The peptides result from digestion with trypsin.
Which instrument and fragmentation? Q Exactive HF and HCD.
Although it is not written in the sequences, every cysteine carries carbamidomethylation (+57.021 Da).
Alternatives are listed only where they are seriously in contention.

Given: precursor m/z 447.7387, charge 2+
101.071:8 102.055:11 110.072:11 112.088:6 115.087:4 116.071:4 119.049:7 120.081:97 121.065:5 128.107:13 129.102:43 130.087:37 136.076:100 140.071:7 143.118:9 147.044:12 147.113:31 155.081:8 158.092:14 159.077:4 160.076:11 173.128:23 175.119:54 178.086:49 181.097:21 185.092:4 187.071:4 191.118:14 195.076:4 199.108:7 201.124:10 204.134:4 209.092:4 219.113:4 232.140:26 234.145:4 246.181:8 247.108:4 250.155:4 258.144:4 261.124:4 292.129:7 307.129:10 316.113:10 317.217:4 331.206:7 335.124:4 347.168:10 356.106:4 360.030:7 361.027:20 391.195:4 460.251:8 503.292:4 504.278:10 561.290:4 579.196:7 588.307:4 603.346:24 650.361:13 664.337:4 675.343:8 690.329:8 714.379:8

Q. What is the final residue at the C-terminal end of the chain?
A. R (arginine).

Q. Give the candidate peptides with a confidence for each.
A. YQVLSER (confidence 0.90)

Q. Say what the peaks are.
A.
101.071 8 imm. Q
102.055 11 imm. E
110.072 11 unassigned
112.088 6 imm. R-17
115.087 4 unassigned
116.071 4 unassigned
119.049 7 unassigned
120.081 97 unassigned
121.065 5 unassigned
128.107 13 unassigned
129.102 43 unassigned
130.087 37 unassigned
136.076 100 imm. Y
140.071 7 unassigned
143.118 9 unassigned
147.044 12 unassigned
147.113 31 unassigned
155.081 8 unassigned
158.092 14 y1-17
159.077 4 unassigned
160.076 11 unassigned
173.128 23 unassigned
175.119 54 y1
178.086 49 unassigned
181.097 21 unassigned
185.092 4 unassigned
187.071 4 unassigned
191.118 14 unassigned
195.076 4 unassigned
199.108 7 unassigned
201.124 10 unassigned
204.134 4 unassigned
209.092 4 unassigned
219.113 4 unassigned
232.140 26 unassigned
234.145 4 unassigned
246.181 8 unassigned
247.108 4 unassigned
250.155 4 unassigned
258.144 4 unassigned
261.124 4 unassigned
292.129 7 b2
307.129 10 unassigned
316.113 10 unassigned
317.217 4 unassigned
331.206 7 unassigned
335.124 4 unassigned
347.168 10 unassigned
356.106 4 unassigned
360.030 7 unassigned
361.027 20 unassigned
391.195 4 b3
460.251 8 unassigned
503.292 4 unassigned
504.278 10 b4
561.290 4 unassigned
579.196 7 unassigned
588.307 4 unassigned
603.346 24 y5
650.361 13 unassigned
664.337 4 unassigned
675.343 8 unassigned
690.329 8 unassigned
714.379 8 y6-17